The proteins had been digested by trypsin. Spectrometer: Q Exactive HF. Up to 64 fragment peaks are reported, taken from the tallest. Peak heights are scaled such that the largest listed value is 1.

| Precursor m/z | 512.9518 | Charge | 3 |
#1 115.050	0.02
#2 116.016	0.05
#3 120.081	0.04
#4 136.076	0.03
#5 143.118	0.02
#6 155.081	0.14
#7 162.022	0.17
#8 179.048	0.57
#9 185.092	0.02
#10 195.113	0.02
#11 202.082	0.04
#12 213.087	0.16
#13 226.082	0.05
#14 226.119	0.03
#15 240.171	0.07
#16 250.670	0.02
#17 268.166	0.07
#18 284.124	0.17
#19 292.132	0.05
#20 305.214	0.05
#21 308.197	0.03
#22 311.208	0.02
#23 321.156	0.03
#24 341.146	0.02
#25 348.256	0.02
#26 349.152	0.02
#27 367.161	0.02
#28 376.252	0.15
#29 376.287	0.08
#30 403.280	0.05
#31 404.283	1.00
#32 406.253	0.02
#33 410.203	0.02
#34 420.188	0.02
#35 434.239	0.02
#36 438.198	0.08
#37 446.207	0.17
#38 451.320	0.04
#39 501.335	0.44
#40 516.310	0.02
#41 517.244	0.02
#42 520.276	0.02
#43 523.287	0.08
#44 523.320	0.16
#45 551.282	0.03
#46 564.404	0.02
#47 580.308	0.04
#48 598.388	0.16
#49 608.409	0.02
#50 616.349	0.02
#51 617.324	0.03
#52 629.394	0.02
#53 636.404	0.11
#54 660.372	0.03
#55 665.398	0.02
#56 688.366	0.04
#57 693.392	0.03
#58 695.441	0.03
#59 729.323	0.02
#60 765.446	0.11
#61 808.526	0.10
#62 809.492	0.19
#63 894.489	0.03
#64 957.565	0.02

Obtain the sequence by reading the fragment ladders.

The precursor at m/z 512.9518, charge 3+, has a neutral mass of 1535.834 Da.

y series, reading in from the C-terminus, initial value water plus a proton (19.018):
y1 179.048: +160.030 = C(+57.02)
y2 292.132: +113.084 = L/I
y3 349.152: +57.020 = G
y4 446.207: +97.055 = P
y5 517.244: +71.037 = A
y7 729.323: +212.079 = perhaps D + P (order unknown)
End of the y ladder to MH+: 807.52 = a gap, not read here

From a start of one proton (1.007), the b ions read from the N-terminal end:
b1 404.283: +403.276 = V with the terminal +304.21
b2 501.335: +97.052 = P
b3 598.388: +97.053 = P
b4 695.441: +97.053 = P
b5 808.526: +113.085 = L/I

These steps get as far as [TMTpro]-VPPPL<gap 212.079>APGLC[Carbamidomethyl], leaving the gaps open. Any L could be I.

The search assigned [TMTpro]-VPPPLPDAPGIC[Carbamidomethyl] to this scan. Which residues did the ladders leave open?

212.079: PD, 212.080 by calculation
Peptide mass: 1535.834 Da (calculated).

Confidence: 99%
Annotation: 179.048 y1 | 292.132 y2 | 349.152 y3 | 446.207 y4 | 517.244 y5 | 729.323 y7 | 404.283 b1 | 501.335 b2 | 598.388 b3 | 695.441 b4 | 808.526 b5 | 376.287 a1 | 155.081 int PG | 185.092 int PD-CO | 195.113 int PP | 213.087 int PD | 226.119 int APG | 268.166 int PGI | 284.124 int PDA | 308.197 int PPL | 341.146 int DAPG | 438.198 int PDAPG | 520.276 int PPLPD | 551.282 int PDAPGI | 305.214 intact tag